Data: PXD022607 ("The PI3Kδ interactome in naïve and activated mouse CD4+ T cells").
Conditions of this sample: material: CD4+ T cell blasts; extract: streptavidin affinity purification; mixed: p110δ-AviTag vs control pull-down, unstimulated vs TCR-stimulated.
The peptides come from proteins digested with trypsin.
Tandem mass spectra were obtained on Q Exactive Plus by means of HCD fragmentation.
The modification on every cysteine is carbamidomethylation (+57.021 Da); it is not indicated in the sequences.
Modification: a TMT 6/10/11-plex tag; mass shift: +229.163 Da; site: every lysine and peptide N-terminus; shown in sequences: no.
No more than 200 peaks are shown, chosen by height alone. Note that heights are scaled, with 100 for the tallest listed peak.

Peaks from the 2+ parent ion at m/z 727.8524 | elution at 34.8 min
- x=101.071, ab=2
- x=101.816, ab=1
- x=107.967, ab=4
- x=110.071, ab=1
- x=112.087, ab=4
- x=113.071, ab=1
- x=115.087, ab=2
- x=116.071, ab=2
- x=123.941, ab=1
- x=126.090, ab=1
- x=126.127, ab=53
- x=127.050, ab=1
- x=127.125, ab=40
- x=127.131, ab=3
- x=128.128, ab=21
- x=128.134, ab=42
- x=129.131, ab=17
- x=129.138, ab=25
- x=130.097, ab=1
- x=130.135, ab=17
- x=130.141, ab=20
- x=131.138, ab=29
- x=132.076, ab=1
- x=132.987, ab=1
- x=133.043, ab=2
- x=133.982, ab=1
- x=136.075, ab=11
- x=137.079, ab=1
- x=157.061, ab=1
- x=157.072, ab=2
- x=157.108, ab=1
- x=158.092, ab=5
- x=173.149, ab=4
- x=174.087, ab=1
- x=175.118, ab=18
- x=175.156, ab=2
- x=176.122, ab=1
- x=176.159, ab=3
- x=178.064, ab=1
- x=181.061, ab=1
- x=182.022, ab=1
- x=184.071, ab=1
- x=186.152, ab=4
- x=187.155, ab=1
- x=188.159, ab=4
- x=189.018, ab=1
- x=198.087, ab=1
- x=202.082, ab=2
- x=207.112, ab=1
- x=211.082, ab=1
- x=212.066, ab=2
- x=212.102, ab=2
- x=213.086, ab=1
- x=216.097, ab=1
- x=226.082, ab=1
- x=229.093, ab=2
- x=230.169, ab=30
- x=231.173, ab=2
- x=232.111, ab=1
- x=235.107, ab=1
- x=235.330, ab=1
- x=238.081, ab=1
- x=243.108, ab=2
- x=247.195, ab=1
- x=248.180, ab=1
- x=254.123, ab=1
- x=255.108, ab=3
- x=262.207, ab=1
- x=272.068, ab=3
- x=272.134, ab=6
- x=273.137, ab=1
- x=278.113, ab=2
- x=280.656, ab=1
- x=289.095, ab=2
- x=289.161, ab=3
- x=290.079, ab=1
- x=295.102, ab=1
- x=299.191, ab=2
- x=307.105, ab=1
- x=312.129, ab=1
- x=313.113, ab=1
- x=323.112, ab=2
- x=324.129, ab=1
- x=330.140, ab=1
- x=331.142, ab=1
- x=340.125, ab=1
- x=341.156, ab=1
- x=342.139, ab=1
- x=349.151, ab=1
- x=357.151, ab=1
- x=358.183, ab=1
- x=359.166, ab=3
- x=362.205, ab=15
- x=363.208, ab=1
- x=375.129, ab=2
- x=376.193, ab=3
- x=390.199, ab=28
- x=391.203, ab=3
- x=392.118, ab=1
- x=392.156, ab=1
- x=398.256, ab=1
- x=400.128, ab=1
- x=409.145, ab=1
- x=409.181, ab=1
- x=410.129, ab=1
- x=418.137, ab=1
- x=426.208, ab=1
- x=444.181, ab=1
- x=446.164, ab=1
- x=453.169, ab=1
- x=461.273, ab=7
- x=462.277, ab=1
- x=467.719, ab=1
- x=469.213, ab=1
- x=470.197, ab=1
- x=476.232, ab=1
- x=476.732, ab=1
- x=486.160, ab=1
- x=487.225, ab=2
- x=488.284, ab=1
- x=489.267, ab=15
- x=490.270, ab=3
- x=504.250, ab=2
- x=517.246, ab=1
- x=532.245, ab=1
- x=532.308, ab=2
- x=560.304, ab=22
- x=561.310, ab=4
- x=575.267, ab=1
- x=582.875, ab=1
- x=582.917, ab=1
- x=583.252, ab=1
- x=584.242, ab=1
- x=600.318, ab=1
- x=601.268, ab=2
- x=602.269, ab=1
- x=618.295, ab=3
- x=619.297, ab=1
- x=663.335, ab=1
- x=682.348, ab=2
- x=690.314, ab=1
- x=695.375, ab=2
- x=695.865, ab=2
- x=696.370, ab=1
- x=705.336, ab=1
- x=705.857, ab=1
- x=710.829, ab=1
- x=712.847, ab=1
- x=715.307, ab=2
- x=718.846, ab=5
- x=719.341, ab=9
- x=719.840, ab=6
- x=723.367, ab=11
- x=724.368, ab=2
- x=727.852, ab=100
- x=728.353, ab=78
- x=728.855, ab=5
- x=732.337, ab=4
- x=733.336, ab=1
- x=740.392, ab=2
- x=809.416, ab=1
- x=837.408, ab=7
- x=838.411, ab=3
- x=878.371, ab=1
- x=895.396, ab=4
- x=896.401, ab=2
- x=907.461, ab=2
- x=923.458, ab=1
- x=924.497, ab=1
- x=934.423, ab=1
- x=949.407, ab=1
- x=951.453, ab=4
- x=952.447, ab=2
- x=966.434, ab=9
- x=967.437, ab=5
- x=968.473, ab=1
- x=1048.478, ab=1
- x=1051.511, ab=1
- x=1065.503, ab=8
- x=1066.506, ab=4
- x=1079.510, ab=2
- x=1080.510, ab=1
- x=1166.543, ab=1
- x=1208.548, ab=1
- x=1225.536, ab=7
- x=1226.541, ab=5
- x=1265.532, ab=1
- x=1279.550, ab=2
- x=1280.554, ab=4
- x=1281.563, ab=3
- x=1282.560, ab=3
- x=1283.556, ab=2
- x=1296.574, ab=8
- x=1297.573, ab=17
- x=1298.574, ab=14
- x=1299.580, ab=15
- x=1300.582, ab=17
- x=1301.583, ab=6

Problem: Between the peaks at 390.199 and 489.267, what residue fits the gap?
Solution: A gap of 99.068 fits valine (V), residue mass 99.068.

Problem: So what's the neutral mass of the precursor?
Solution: Evaluating 2 × (m/z − 1.00728) gives 1453.690 Da.

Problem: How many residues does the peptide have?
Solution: Residues: 10.

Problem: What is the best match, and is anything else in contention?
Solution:
1. CVAYNNQSNR (near certain, 99%)

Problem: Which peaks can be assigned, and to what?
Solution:
  101.07 imm(Q)
  112.09 imm(R-NH3)
  126.13 reporter ion
  127.13 reporter ion
  127.13 reporter ion
  128.13 reporter ion
  128.13 reporter ion
  129.13 reporter ion
  129.14 reporter ion
  130.14 reporter ion
  130.14 reporter ion
  131.14 reporter ion
  133.04 imm(C(cam))
  136.08 imm(Y)
  137.08 imm(Y) M+1
  157.11 y1-H2O
  158.09 y1-NH3
  174.09 int(SN-CO)
  175.12 y1
  176.12 y1 M+1
  184.07 int(SN-H2O)
  198.09 int(QS-H2O)
  202.08 int(SN)
  207.11 int(AY-CO)
  216.10 int(QS)
  229.09 int(NN)
  230.17 intact tag
  231.17 intact tag M+1
  235.11 int(AY)
  243.11 int(NQ)
  272.13 y2-NH3
  273.14 y2-NH3 M+1
  278.11 int(YN)
  289.16 y2
  312.13 int(NQS-H2O)
  330.14 int(NQS)
  349.15 int(AYN)
  357.15 int(NNQ)
  358.18 y3-H2O
  359.17 y3-NH3
  362.21 a1
  363.21 a1 M+1
  376.19 y3
  390.20 b1
  391.20 b1 M+1
  392.16 int(YNN)
  444.18 int(NNQS)
  461.27 a2
  462.28 a2 M+1
  487.23 y4-NH3
  489.27 b2
  490.27 b2 M+1
  504.25 y4
  532.31 a3
  560.30 b3
  561.31 b3 M+1
  601.27 y5-NH3
  602.27 y5-NH3 M+1
  618.30 y5
  619.30 y5 M+1
  695.38 a4
  715.31 y6-NH3
  718.85 p-H2O++
  719.34 p-NH3++
  719.84 p-NH3++ M+1
  723.37 b4
  724.37 b4 M+1
  727.85 p++
  728.35 p++ M+1
  728.86 p++ M+2
  732.34 y6
  733.34 y6 M+1
  809.42 a5
  837.41 b5
  838.41 b5 M+1
  878.37 y7-NH3
  895.40 y7
  896.40 y7 M+1
  923.46 a6
  934.42 b6-NH3
  949.41 y8-NH3
  951.45 b6
  966.43 y8
  967.44 y8 M+1
  1048.48 y9-NH3
  1051.51 a7
  1065.50 y9
  1066.51 y9 M+1
  1079.51 b7
  1080.51 b7 M+1
  1166.54 b8

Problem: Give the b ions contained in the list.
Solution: b1, b2, b3, b4, b5, b6, b7 and b8.

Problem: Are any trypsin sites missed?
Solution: Count: 0.

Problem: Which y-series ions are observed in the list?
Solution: y1, y2, y3, y4, y5, y6, y7, y8 and y9.

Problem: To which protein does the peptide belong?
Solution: U3 small nucleolar RNA-associated protein 4 homolog (Utp4, Q8R2N2), residues 21 to 30.